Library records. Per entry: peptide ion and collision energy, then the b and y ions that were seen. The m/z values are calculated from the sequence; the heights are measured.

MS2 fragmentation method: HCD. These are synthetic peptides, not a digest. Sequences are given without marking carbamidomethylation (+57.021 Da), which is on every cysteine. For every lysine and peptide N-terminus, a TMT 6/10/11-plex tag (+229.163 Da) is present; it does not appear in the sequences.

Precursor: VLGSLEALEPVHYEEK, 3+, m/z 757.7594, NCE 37
1443.768;1 "y10"
1372.731;2 "y9"
1337.788;11 "b11"
1259.647;4 "y8"
1238.719;5 "b10"
1141.667;53 "b9"
1130.604;36 "y7"
1033.552;9 "y6"
1012.624;32 "b8"
972.020;3 "y15^2+"
948.501;2 "b15^2+"
934.483;42 "y5"
915.478;2 "y14^2+"
899.540;80 "b7"
883.980;2 "b14^2+"
828.503;57 "b6"
819.459;3 "b13^2+"
797.424;100 "y4"
737.927;8 "b12^2+"
722.388;3 "y10^2+"
699.460;30 "b5"
686.869;2 "y9^2+"
634.361;63 "y3"
630.327;3 "y8^2+"
586.376;26 "b4"
565.806;37 "y7^2+"
517.279;5 "y6^2+"
505.318;30 "y2"
499.344;7 "b3"
467.745;78 "y5^2+"
442.323;14 "b2"
376.276;25 "y1"
329.239;20 "b1"

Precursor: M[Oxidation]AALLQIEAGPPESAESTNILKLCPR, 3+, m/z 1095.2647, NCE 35
1944.042;14 "y15"
1846.989;3 "y14"
1717.947;12 "y13"
1630.915;9 "y12"
1559.878;13 "y11"
1454.294;3 "y25^2+"
1430.835;22 "y10"
1418.776;3 "y24^2+"
1383.257;3 "y23^2+"
1343.803;9 "y9"
1326.715;8 "y22^2+"
1270.173;9 "y21^2+"
1243.692;23 "b10"
1242.755;12 "y8"
1206.144;14 "y20^2+"
1186.670;14 "b9"
1149.602;18 "y19^2+"
1128.712;7 "y7"
1115.633;17 "b8"
1085.080;31 "y18^2+"
1049.562;55 "y17^2+"
1021.051;100 "y16^2+"
1015.628;19 "y6"
986.591;16 "b7"
972.525;19 "y15^2+"
923.998;3 "y14^2+"
902.544;15 "y5"
873.507;49 "b6"
859.477;18 "y13^2+"
815.961;5 "y12^2+"
780.443;6 "y11^2+"
745.448;34 "b5"
715.921;17 "y10^2+"
672.405;4 "y9^2+"
632.364;47 "b4"
621.881;4 "y8^2+"
564.860;4 "y7^2+"
545.286;15 "y4"
519.280;22 "b3"
508.318;4 "y6^2+"
451.776;4 "y5^2+"
448.243;9 "b2"
432.202;15 "y3"
377.206;11 "b1"
272.172;12 "y2"
175.119;6 "y1"

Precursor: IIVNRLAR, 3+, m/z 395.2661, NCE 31
841.537;3 "y7"
728.453;3 "y6"
669.450;8 "b4"
629.384;2 "y5"
555.407;24 "b3"
515.341;61 "y4"
505.340;25 "b7^2+"
469.821;12 "b6^2+"
456.338;100 "b2"
421.272;36 "y7^2+"
413.279;41 "b5^2+"
364.730;8 "y6^2+"
359.240;45 "y3"
343.254;75 "b1"
315.196;5 "y5^2+"
258.174;10 "y4^2+"
246.156;39 "y2"
180.124;3 "y3^2+"
175.119;83 "y1"

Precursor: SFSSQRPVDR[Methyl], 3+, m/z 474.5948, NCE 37
784.442;3 "y6"
766.393;7 "b5"
656.384;2 "y5"
638.335;19 "b4"
617.325;53 "b9^2+"
559.811;3 "b8^2+"
553.291;4 "y9^2+"
551.303;24 "b3"
500.283;72 "y4"
479.757;2 "y8^2+"
464.271;16 "b2"
461.751;18 "b6^2+"
403.230;8 "y3"
328.696;3 "y5^2+"
317.202;11 "b1"
304.162;7 "y2"
250.645;14 "y4^2+"
189.135;100 "y1"

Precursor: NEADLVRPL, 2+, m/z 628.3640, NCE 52
783.472;2 "y7"
772.404;9 "b5"
659.320;100 "b4"
597.408;12 "y5"
544.293;15 "b3"
484.324;11 "y4"
473.256;29 "b2"
385.256;4 "y3"
344.213;23 "b1"
229.155;44 "y2"

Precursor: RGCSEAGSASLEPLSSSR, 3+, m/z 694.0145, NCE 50
1192.558;5 "b10"
1190.601;2 "y12"
1133.580;1 "y11"
1105.526;5 "b9"
1046.548;2 "y10"
1034.489;13 "b8"
975.511;7 "y9"
947.457;19 "b7"
890.435;10 "b6"
888.479;7 "y8"
819.398;30 "b5"
775.394;18 "y7"
739.360;2 "y15^2+"
690.355;7 "b4"
646.352;100 "y6"
603.323;3 "b3"
596.783;8 "b10^2+"
553.267;15 "b9^2+"
549.299;32 "y5"
517.748;46 "b8^2+"
474.232;54 "b7^2+"
445.721;33 "b6^2+"
443.293;12 "b2"
436.215;49 "y4"
410.203;79 "b5^2+"
388.201;1 "y7^2+"
386.271;18 "b1"
349.183;20 "y3"
345.681;9 "b4^2+"
323.680;2 "y6^2+"
302.165;5 "b3^2+"
262.151;13 "y2"
222.150;3 "b2^2+"
193.639;6 "b1^2+"
175.119;63 "y1"

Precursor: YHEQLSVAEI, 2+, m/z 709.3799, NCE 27
1286.658;3 "b9"
1157.615;11 "b8"
1086.578;13 "b7"
987.510;11 "b6"
900.478;16 "b5"
787.394;10 "b4"
659.335;9 "b3"
643.833;100 "b9^2+"
579.311;97 "b8^2+"
543.793;39 "b7^2+"
530.292;15 "b2"
518.282;3 "y5"
494.258;71 "b6^2+"
450.742;51 "b5^2+"
431.250;3 "y4"
393.234;3 "b1"
332.182;8 "y3"
261.145;6 "y2"
132.102;1 "y1"

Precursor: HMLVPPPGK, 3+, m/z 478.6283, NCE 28
724.456;11 "y5"
710.422;58 "b4"
627.403;25 "y4"
611.354;36 "b3"
530.350;44 "y3"
498.270;16 "b2"
433.297;7 "y2"
404.241;5 "b5^2+"
376.276;9 "y1"
367.229;8 "b1"
362.731;100 "y5^2+"
355.715;9 "b4^2+"
314.205;63 "y4^2+"
306.180;8 "b3^2+"
265.679;18 "y3^2+"
249.638;2 "b2^2+"